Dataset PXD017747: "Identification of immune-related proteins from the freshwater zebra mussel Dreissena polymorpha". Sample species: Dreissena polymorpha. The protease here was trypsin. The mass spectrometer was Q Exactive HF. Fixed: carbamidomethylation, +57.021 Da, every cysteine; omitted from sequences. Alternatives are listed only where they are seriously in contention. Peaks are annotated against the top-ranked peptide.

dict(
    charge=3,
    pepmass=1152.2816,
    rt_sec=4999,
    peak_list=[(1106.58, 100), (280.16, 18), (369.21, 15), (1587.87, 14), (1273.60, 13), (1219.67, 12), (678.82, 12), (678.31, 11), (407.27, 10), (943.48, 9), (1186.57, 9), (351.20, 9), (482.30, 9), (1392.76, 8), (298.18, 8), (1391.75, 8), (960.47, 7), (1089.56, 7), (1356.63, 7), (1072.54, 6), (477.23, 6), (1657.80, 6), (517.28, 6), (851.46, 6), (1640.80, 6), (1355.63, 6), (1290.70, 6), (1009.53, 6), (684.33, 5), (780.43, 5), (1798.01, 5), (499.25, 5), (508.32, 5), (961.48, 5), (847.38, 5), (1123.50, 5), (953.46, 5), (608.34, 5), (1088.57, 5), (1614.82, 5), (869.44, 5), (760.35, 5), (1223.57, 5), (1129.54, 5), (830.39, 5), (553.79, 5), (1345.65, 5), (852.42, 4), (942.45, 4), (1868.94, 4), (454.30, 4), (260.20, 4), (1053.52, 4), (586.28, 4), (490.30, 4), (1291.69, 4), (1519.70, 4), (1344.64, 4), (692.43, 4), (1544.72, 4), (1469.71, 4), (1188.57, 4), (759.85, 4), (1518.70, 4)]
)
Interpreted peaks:
mz,ion
260.20,y(2)
280.16,PVT-H2O internal
298.18,PVT internal
369.21,PVTA internal
407.27,PLPV internal
482.30,PVTAL internal
499.25,b(5)
508.32,PLPVT internal
553.79,y(11)++
586.28,b(6)
608.34,y(5)
780.43,y(7)
851.46,y(8)
852.42,b(9)-NH3
869.44,b(9)
1009.53,y(10)
1088.57,y(11)-H2O
1089.56,y(11)-NH3
1106.58,y(11)
1219.67,y(12)
1290.70,y(13)
1391.75,y(14)
1392.76,y(14) isotope
1544.72,b(14)
1587.87,y(16)
1640.80,b(15)-NH3
1657.80,b(15)
1798.01,y(18)
Best candidate: LNVGDSPSVK[Carbamyl]M[Oxidation]EVELPLPVTALPGTATANAYIK
Confidence: 0.30
Precursor neutral mass: 3453.823 Da